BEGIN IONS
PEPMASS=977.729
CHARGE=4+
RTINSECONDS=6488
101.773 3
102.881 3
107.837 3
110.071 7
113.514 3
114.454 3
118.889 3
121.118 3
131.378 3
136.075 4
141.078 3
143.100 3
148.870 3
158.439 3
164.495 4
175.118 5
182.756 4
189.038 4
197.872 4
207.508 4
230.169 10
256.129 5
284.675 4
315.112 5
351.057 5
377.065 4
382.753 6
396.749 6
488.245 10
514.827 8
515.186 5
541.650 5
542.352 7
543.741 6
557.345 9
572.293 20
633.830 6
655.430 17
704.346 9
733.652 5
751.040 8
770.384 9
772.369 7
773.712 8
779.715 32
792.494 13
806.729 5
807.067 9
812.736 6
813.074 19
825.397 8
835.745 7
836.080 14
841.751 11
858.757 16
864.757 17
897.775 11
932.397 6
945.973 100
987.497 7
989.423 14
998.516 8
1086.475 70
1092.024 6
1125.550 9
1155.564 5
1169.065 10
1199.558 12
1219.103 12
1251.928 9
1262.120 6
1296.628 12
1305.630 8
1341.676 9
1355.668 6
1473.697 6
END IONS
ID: (+229.16)-EAIQK(+229.16)PPERDSC(+57.02)GC(+57.02)YSVSSVLPGC(+57.02)AEPWNR [90%]
Formula: C161[13C]8H265N45[15N]2O53S3
Theoretical neutral mass: 3906.8857 Da
Share of listed intensity explained: 37%
Bonds covered: 14 of 29
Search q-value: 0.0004
Order not fixed by the main ion series: E1-K5, P6-D10, S11-Y15, A25-E26, P27-N29
Explained peaks: y9 = 1086.48, b16+++ = 779.72, y4 = 572.29, y8 = 989.42, b19-H2O++ = 1296.63, y10 = 1199.56, b18+++ = 841.75, b16++ = 1169.07, cleaved tag = 230.17, b15++ = 1125.55, b19++ = 1305.63, b5++ = 514.83, y6 = 772.37, y9++ = 543.74, b17+++ = 812.74, b18++ = 1262.12, y7 = 932.40, y1 = 175.12, internal-PGC(+57.02) = 315.11, internal-PGC(+57.02)AE = 515.19, b10+++ = 541.65, Imm-Y = 136.08

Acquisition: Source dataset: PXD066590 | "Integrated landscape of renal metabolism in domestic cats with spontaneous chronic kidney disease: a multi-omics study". The biological material was derived from Felis catus. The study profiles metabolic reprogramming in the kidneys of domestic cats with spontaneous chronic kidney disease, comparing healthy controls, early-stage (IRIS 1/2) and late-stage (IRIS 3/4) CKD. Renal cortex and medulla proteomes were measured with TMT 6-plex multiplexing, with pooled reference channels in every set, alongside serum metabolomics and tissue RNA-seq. Recorded for this sample: material: kidney cortex. The protease used was trypsin. MS/MS acquired on Orbitrap Fusion Lumos.